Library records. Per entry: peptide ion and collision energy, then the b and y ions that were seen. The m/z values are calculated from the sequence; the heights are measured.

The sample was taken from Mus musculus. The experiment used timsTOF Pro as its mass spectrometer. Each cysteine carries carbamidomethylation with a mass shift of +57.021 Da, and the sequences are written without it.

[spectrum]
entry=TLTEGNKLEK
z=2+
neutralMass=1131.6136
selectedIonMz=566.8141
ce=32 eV
mz	Abundance	Ion
316.187	2112	b3
517.334	2112	y4
631.377	3291	y5
688.399	7827	y6
817.441	3354	y7
857.473	2422	b8
918.489	10000	y8
986.515	559	b9
1031.573	2610	y9

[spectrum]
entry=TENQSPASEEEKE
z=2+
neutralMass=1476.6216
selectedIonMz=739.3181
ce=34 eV
mz	Abundance	Ion
345.140	10000	b3
473.199	3254	b4
534.241	3730	y4
560.231	4365	b5
663.283	2460	y5
750.315	4761	y6
918.405	3967	y8
944.396	714	b9
1005.437	4285	y9

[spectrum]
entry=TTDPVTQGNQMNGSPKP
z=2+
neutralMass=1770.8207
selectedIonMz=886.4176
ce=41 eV
mz	Abundance	Ion
318.130	6313	b3
341.218	9736	y3
415.182	6313	b4
428.250	7632	y4
485.272	8291	y5
514.251	3816	b5
599.315	5659	y6
615.298	3684	b6
730.355	4868	y7
743.357	9868	b7
800.378	4080	b8
858.414	6973	y8
972.457	5132	y9
1029.478	7764	y10
1042.480	10000	b10